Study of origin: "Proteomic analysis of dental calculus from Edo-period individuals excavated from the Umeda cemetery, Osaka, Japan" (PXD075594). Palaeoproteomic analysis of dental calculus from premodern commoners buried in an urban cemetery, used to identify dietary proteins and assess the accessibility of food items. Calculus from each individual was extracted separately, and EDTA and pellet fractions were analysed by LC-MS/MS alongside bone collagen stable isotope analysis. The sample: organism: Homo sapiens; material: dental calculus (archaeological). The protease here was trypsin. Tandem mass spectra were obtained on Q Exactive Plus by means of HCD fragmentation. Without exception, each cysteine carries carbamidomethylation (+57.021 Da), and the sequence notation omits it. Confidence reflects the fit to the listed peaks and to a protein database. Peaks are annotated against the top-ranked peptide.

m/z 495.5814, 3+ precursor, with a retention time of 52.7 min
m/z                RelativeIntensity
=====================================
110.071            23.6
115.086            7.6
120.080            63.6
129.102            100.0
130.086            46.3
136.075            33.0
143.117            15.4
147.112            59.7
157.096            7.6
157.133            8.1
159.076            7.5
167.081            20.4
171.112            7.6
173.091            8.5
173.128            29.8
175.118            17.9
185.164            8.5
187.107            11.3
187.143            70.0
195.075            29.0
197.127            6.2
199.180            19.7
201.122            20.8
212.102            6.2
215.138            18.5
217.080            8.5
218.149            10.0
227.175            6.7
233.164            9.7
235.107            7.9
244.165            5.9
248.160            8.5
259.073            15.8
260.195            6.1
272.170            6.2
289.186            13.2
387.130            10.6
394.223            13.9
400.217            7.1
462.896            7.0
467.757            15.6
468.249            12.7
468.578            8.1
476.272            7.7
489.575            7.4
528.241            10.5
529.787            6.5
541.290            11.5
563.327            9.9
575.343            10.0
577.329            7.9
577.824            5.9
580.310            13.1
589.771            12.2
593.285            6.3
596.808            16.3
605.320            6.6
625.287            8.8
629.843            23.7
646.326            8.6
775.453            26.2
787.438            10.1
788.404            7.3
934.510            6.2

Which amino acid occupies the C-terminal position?
Lysine (K)

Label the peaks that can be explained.
m/z 147.112: y1
m/z 218.149: y2
m/z 289.186: y3
m/z 787.438: y8
m/z 394.223: y8^2+
m/z 934.510: y9
m/z 467.757: y9^2+
m/z 541.290: y10^2+
m/z 605.320: y11^2+
m/z 129.102: y1-H2O
m/z 130.086: y1-NH3
m/z 201.122: y2-NH3
m/z 596.808: y11-NH3^2+
m/z 212.102: b2-CH4SO
m/z 259.073: b2-NH3
m/z 387.130: b3-NH3
m/z 589.771: b10-H2O^2+
m/z 625.287: b11-H2O^2+
m/z 489.575: prec-H2O^3+
m/z 120.080: Imm-F

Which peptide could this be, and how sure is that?
QM[+15.9949]QFFGARVN[+0.9840]AAK, probability 95%

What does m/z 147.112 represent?
m/z 147.112, ion y1, the last residue (K), charge 1+.

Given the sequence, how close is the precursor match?
Error -1.2 ppm vs. calculated m/z 495.5820.

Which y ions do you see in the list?
y1, y2, y3, y8, y9, y10 and y11.

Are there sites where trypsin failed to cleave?
The missed-cleavage count is 1, with no cut after R8.